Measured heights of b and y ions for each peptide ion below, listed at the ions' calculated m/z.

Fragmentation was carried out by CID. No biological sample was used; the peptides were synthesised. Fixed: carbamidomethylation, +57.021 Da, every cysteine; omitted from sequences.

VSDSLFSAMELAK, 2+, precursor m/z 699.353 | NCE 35
331.23 | 6 = y3
389.17 | 6 = b4
460.28 | 14 = y4
502.25 | 28 = b5
505.27 | 6 = y9^2
548.79 | 3 = y10^2
591.32 | 17 = y5
606.30 | 8 = y11^2
649.32 | 25 = b6
662.35 | 36 = y6
749.39 | 50 = y7
807.39 | 8 = b8
896.45 | 100 = y8
938.43 | 8 = b9
1009.54 | 11 = y9
1067.47 | 6 = b10
1096.57 | 8 = y10
1180.56 | 6 = b11
1211.60 | 11 = y11
1251.59 | 8 = b12

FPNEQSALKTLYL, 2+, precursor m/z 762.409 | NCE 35
245.13 | 3 = b2
295.17 | 48 = y2
359.17 | 6 = b3
408.25 | 3 = y3
411.26 | 1 = y7^2
454.78 | 1 = y8^2
488.21 | 28 = b4
508.26 | 2 = b9^2
509.30 | 9 = y4
518.81 | 4 = y9^2
558.79 | 14 = b10^2
583.33 | 3 = y10^2
615.33 | 31 = b11^2
616.27 | 29 = b5
637.39 | 62 = y5
640.35 | 11 = y11^2
688.87 | 71 = y12^2
696.86 | 48 = b12^2
703.30 | 100 = b6
750.48 | 15 = y6
774.34 | 14 = b7
821.51 | 14 = y7
887.43 | 87 = b8
908.55 | 32 = y8
1015.52 | 51 = b9
1036.60 | 14 = y9
1116.57 | 21 = b10
1165.65 | 9 = y10
1229.65 | 85 = b11
1279.69 | 15 = y11
1376.74 | 1 = y12
1392.72 | 2 = b12

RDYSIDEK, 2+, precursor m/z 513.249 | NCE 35
147.11 | 1 = y1
272.14 | 4 = b2
276.16 | 22 = y2
391.18 | 6 = y3
435.20 | 2 = b3
504.27 | 22 = y4
522.23 | 3 = b4
591.30 | 1 = y5
635.31 | 14 = b5
750.34 | 100 = b6
754.36 | 4 = y6
869.39 | 1 = y7
879.38 | 27 = b7

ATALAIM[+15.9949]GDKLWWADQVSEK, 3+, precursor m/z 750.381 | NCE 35
244.13 | 1 = b3
276.16 | 4 = y2
357.21 | 6 = b4
363.19 | 29 = y3
428.25 | 8 = b5
462.26 | 13 = y4
481.73 | 30 = y8^2
494.76 | 9 = b10^2
541.33 | 8 = b6
551.30 | 8 = b11^2
574.77 | 24 = y9^2
590.31 | 9 = y5
631.31 | 7 = y10^2
644.34 | 73 = b12^2
688.37 | 13 = b7
695.36 | 3 = y11^2
705.34 | 67 = y6
737.38 | 57 = b13^2
772.90 | 16 = b14^2
776.38 | 96 = y7
781.39 | 17 = y13^2
830.41 | 12 = b15^2
854.90 | 22 = y14^2
860.42 | 7 = b9
894.44 | 25 = b16^2
911.45 | 40 = y15^2
943.98 | 84 = b17^2
946.96 | 21 = y16^2
962.46 | 100 = y8
987.49 | 23 = b18^2
988.51 | 30 = b10
1003.51 | 13 = y17^2
1039.02 | 15 = y18^2
1052.01 | 16 = b19^2
1101.60 | 58 = b11
1148.54 | 14 = y9
1261.62 | 1 = y10
1287.68 | 32 = b12
1473.76 | 2 = b13

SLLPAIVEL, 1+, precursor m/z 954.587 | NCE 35
314.21 | 1 = b3
411.26 | 3 = b4
473.30 | 2 = y4
482.30 | 13 = b5
595.38 | 43 = b6
641.39 | 100 = y6
694.45 | 61 = b7
754.47 | 24 = y7
823.49 | 84 = b8

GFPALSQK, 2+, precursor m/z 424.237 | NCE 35
205.10 | 7 = b2
322.19 | 100 = y6^2
362.20 | 2 = y3
475.29 | 1 = y4
486.27 | 2 = b5
546.32 | 1 = y5
643.38 | 24 = y6
701.36 | 2 = b7

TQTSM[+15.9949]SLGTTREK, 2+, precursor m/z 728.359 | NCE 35
230.11 | 18 = b2
331.16 | 12 = b3
432.26 | 12 = y3
533.30 | 18 = y4
563.28 | 24 = y10^2
565.23 | 6 = b5
590.78 | 6 = b11^2
613.81 | 82 = y11^2
634.35 | 29 = y5
652.26 | 6 = b6
655.31 | 24 = b12^2
677.84 | 12 = y12^2
691.37 | 100 = y6
765.34 | 12 = b7
804.46 | 24 = y7
891.49 | 41 = y8
1038.52 | 12 = y9
1125.56 | 35 = y10
1180.56 | 18 = b11
1226.60 | 59 = y11
1309.61 | 18 = b12

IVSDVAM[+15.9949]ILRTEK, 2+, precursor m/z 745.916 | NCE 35
377.20 | 18 = y3
415.22 | 27 = b4
514.29 | 18 = b5
533.30 | 73 = y4
538.81 | 45 = y9^2
557.82 | 9 = b10^2
585.32 | 9 = b6
596.32 | 18 = y10^2
608.34 | 27 = b11^2
639.84 | 100 = y11^2
646.39 | 55 = y5
689.37 | 45 = y12^2
732.36 | 18 = b7
759.47 | 36 = y6
845.44 | 18 = b8
906.51 | 45 = y7
958.53 | 18 = b9
977.54 | 82 = y8
1076.61 | 36 = y9
1114.63 | 45 = b10
1215.68 | 27 = b11
1278.67 | 55 = y11
1344.72 | 55 = b12

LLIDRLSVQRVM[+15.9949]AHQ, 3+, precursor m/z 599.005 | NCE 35
227.18 | 3 = b2
284.14 | 1 = y2
455.29 | 3 = b4
519.82 | 4 = b9^2
536.27 | 4 = y9^2
647.40 | 1 = b11^2
670.86 | 7 = y11^2
720.92 | 12 = b12^2
724.47 | 10 = b6
728.38 | 3 = y12^2
756.44 | 16 = b13^2
757.38 | 6 = y6
784.92 | 10 = y13^2
811.50 | 12 = b7
824.97 | 100 = b14^2
841.46 | 4 = y14^2